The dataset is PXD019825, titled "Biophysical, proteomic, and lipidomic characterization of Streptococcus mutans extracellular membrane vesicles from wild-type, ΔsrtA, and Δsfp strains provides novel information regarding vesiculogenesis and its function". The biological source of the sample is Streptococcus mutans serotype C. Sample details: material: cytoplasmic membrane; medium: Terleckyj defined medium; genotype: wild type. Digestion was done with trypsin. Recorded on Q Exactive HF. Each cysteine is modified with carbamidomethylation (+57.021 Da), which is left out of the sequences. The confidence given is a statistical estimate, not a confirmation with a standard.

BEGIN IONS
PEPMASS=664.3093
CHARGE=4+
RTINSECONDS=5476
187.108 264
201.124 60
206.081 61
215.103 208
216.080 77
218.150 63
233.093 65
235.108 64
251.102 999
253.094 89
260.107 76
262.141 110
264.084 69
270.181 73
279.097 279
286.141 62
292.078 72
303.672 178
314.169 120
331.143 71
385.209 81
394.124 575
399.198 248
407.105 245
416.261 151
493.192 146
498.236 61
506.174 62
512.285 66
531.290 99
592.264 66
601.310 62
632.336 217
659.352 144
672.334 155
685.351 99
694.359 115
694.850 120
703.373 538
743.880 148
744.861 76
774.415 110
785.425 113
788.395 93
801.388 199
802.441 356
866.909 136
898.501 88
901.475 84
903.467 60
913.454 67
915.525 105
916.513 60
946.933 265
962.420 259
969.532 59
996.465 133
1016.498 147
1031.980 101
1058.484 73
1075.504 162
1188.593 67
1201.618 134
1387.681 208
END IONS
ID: DYDVVAVCMDVGEGKDLEFIHDK (99%)
Modifications: only the fixed ones
Chemical formula: C115H176N28O40S2
Theoretical neutral mass: 2653.2040 Da
Precursor error: +1.5 ppm
Share of listed intensity explained: 62%
Observed mass: 2653.208 Da
Residues whose order the peaks leave open: D1-Y2, G12-E13, G14-K15, D22-K23
Fragment annotation: 262.141 -> y2+; 399.198 -> y3+; 512.285 -> y4+; 659.352 -> y5+; 788.395 -> y6+; 901.475 -> y7+; 1016.498 -> y8+; 1201.618 -> y10+; 601.310 -> y10++; 1387.681 -> y12+; 743.880 -> y13++; 801.388 -> y14++; 866.909 -> y15++; 946.933 -> y16++; 996.465 -> y17++; 1031.980 -> y18++; 279.097 -> b2+; 394.124 -> b3+; 493.192 -> b4+; 592.264 -> b5+; 685.351 -> y12-H2O++; 251.102 -> a2+; 187.108 -> DV-CO internal; 215.103 -> DV internal; 253.094 -> HD internal; 260.107 -> VC internal; 264.084 -> CM-CO internal; 270.181 -> VVA internal; 286.141 -> VGE internal; 292.078 -> CM internal; 314.169 -> DVV internal; 331.143 -> AVC internal; 385.209 -> DVVA internal; 407.105 -> CMD internal; 506.174 -> VCMD internal
Looks chimeric with: DFKNDNLDILVATDVAAR, 3+, precursor 664.01. Ions: 416.261 -> y4+; 531.290 -> y5+; 632.336 -> y6+; 703.373 -> y7+; 802.441 -> y8+; 915.525 -> y9+; 962.420 -> b8+; 1075.504 -> b9+; 1188.593 -> b10+